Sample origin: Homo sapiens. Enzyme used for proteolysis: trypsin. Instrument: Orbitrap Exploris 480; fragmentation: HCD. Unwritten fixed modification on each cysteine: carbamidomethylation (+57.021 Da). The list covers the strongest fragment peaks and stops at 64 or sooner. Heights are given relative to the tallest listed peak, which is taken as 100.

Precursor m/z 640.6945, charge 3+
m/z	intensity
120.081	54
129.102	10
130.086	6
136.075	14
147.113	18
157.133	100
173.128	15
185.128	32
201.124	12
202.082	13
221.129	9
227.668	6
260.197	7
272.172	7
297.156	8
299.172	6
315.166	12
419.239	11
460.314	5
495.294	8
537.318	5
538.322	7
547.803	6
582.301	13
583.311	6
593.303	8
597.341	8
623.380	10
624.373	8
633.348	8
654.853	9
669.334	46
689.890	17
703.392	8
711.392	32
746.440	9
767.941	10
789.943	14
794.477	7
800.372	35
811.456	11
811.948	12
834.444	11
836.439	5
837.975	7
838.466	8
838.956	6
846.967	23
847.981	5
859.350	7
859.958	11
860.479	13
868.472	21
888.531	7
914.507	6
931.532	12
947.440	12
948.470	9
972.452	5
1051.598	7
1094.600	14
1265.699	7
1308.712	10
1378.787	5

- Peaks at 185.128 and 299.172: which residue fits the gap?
  The residue matching the gap of 114.044 is asparagine (N), residue mass 114.043.

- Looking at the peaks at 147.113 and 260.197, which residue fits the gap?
  The gap comes to 113.084. The residue that fits is leucine or isoleucine (L/I), residue mass 113.084.

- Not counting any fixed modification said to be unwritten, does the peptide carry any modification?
  Yes. Reportable: carbamylation on K11.

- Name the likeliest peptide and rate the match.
  ALNSIIDVYHK[Carbamyl]YSLIK
Confidence: 90%

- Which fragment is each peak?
  m/z 129.102: y1-H2O
m/z 130.086: y1-NH3
m/z 136.075: imm(Y)
m/z 147.113: y1
m/z 157.133: a2
m/z 173.128: internal SI-CO
m/z 185.128: b2
m/z 201.124: internal SI
m/z 202.082: internal NS
m/z 260.197: y2
m/z 297.156: internal LNS-H2O
m/z 299.172: b3
m/z 315.166: internal LNS
m/z 460.314: y4
m/z 547.803: y8^2
m/z 597.341: y9^2
m/z 623.380: y5
m/z 654.853: y10^2
m/z 711.392: y11^2
m/z 767.941: y12^2
m/z 794.477: y6
m/z 811.456: y13^2
m/z 859.958: y14-NH3^2
m/z 868.472: y14^2
m/z 914.507: y7-NH3
m/z 931.532: y7
m/z 1094.600: y8
m/z 1308.712: y10

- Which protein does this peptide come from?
  Protein S100-A8 (S100A8, P05109), residues 8 to 23.